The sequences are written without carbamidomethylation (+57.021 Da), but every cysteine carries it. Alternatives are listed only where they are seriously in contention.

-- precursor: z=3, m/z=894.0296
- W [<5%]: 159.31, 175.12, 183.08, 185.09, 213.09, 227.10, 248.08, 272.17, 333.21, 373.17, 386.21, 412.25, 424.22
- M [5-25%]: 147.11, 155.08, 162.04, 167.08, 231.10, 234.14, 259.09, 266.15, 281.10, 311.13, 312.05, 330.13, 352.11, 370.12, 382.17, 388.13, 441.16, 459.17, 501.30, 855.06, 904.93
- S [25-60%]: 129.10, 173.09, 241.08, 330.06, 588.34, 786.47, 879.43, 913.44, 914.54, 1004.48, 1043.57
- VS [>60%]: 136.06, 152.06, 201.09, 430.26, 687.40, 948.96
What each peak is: 147.11 = y1, 333.21 = y3, 430.26 = y4, 501.30 = y5, 588.34 = y6, 687.40 = y7, 786.47 = y8, 1043.57 = y11, 201.09 = b2, 330.13 = b3, 459.17 = b4, 129.10 = y1-H2O, 412.25 = y4-H2O, 183.08 = b2-H2O, 441.16 = b4-H2O, 173.09 = a2, 167.08 = internal-PS-H2O, 185.09 = internal-PS, 231.10 = internal-EE-CO, 241.08 = internal-EE-H2O, 259.09 = internal-EE, 370.12 = internal-EEE-H2O, 373.17 = internal-EDK, 388.13 = internal-EEE
Peptide matches:
1. AEEEEAS(+79.97)T(+79.97)EEEDKEGAVVSAPSVK - 99%
Formula: C103H168N26O53P2 | Mass error: -2.1 ppm | Matched intensity: 50% | Bond coverage: 11 of 23 | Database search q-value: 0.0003 | Taxon: Homo sapiens | Neutral mass: 2679.067 Da | Order not fixed by the main ion series: A1-E2, E5-K13, E14-A16, S22-V23

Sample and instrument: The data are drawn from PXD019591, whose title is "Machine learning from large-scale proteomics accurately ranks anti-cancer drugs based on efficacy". Organism(s): Homo sapiens. Experimental condition: material: cancer cell line. The protein sample was treated with trypsin for digestion. Measured on Q Exactive Plus.